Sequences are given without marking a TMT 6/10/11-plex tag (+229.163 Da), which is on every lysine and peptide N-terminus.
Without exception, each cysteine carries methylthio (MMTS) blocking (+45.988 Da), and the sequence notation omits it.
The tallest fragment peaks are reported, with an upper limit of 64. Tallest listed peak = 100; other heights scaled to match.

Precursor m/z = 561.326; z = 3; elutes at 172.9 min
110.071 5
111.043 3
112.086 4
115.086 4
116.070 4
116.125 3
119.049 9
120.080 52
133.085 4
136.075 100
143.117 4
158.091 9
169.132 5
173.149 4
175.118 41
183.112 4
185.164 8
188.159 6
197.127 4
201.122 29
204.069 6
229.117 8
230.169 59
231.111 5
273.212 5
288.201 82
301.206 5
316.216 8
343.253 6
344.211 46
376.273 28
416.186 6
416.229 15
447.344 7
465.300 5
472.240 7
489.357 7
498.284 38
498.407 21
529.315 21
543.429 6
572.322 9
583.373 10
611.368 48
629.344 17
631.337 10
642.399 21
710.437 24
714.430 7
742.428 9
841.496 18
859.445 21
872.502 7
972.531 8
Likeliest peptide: NPGLVLDIVEDLR [0.99]
Calculated monoisotopic mass: 1680.9613 Da | Cleavages seen: 8 of 12 | Residues the ladder does not order: P2-G3, D7-I8, V9-D11
Annotation: 112.086 -> R-NH3 immonium; 158.091 -> y(1)-NH3; 175.118 -> y(1); 230.169 -> cleaved tag; 288.201 -> y(2); 316.216 -> a(1); 344.211 -> b(1); 498.284 -> b(3); 583.373 -> a(4); 611.368 -> b(4); 631.337 -> y(5); 710.437 -> b(5); 859.445 -> y(7); 972.531 -> y(8)

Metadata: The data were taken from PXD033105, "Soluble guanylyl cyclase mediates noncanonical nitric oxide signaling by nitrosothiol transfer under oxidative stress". Organisms in this study: Mus musculus and Rattus norvegicus. Proteolysis was carried out with trypsin. Data acquired on Q Exactive HF.